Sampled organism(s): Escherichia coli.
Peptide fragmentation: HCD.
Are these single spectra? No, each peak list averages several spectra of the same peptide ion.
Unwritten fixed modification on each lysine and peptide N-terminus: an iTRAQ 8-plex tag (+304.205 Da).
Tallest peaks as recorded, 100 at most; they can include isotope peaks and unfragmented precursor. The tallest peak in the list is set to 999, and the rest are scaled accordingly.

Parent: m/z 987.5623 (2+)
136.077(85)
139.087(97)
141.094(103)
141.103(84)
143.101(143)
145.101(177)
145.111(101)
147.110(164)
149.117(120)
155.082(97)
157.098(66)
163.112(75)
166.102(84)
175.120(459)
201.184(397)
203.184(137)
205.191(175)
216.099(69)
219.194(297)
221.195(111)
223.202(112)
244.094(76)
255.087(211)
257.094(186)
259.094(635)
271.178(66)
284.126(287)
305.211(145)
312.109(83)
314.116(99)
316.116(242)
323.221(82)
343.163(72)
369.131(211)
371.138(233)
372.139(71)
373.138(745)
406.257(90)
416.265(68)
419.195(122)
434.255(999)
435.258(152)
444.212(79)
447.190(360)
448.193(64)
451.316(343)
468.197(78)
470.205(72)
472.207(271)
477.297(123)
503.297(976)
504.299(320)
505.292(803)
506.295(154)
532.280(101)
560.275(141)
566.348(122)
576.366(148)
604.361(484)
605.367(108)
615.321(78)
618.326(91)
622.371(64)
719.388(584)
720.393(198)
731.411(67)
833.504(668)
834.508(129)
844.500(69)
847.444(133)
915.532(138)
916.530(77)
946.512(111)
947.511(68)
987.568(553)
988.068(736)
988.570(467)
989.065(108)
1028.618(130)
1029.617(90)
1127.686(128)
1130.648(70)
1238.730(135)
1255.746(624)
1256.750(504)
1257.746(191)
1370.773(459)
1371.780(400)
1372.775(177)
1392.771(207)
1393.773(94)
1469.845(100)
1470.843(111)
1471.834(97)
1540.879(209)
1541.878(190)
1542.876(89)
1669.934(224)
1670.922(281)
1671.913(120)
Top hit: EAVN(deam)QVIALLDSGALR
Match confidence: confident
Modified residues: deamidation on N4
Source protein: 2,3,4,5-tetrahydropyridine-2,6-dicarboxylate N-succinyltransferase (dapD, P0A9D8)
Protein positions: 29-44
Taxon: Escherichia coli
Marked peaks:
ion	m/z
y1	175.120
int SGA	216.099
int N(deam)Q	244.094
y2-17	271.178
intact tag	305.211
int VN(deam)Q	343.163
y4	416.265
b1	434.255
b1 isotope	435.258
a2	477.297
y5	503.297
y5 isotope	504.299
b2	505.292
b2 isotope	506.295
a3	576.366
b3	604.361
b3 isotope	605.367
y6	618.326
b4	719.388
b4 isotope	720.393
y7	731.411
y8	844.500
b5	847.444
y9	915.532
y9 isotope	916.530
b6	946.512
b6 isotope	947.511
precursor^2	987.568
precursor^2 isotope	988.068
precursor^2 2nd isotope	988.570
precursor^2 3rd isotope	989.065
y10	1028.618
y10 isotope	1029.617
y11	1127.686
b8	1130.648
y12-17	1238.730
y12	1255.746
y12 isotope	1256.750
y12 2nd isotope	1257.746
y13	1370.773
y13 isotope	1371.780
y13 2nd isotope	1372.775
y14	1469.845
y14 isotope	1470.843
y14 2nd isotope	1471.834
y15	1540.879
y15 isotope	1541.878
y15 2nd isotope	1542.876